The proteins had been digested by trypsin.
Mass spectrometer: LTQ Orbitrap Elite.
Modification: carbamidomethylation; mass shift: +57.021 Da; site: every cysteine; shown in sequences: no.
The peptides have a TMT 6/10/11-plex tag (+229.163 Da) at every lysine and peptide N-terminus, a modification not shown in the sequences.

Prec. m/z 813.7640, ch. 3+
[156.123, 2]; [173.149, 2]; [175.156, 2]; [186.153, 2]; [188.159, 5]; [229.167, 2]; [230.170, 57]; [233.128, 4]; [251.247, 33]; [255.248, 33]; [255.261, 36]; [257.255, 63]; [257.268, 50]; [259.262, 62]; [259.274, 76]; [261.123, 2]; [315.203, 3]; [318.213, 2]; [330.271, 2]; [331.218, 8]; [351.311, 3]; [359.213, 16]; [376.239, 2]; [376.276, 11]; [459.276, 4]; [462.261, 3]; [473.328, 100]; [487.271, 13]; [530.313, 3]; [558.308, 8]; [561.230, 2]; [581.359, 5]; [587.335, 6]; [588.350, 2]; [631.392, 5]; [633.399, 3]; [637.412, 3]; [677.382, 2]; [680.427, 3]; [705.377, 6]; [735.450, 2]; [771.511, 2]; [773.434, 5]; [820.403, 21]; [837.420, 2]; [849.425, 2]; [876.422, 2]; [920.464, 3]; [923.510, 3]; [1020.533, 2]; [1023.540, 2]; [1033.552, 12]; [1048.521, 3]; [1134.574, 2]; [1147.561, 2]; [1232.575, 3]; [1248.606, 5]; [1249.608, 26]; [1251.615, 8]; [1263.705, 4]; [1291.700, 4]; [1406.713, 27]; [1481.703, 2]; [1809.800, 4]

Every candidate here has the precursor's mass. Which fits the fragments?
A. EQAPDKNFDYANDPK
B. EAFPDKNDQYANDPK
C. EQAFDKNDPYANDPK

Select C (EQAFDKNDPYANDPK). How many b and y ions match? 7 for A, 5 for B and 11 for C.

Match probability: 0.99
Assignments:
  230.170 intact tag
  331.218 a1
  359.213 b1
  376.276 y1
  459.276 a2
  473.328 y2
  487.271 b2
  530.313 a3
  558.308 b3
  561.230 internal PYAND
  587.335 internal DKN
  588.350 y3
  677.382 a4
  705.377 b4
  773.434 y5
  820.403 b5
  1033.552 y7
  1263.705 a7
  1291.700 b7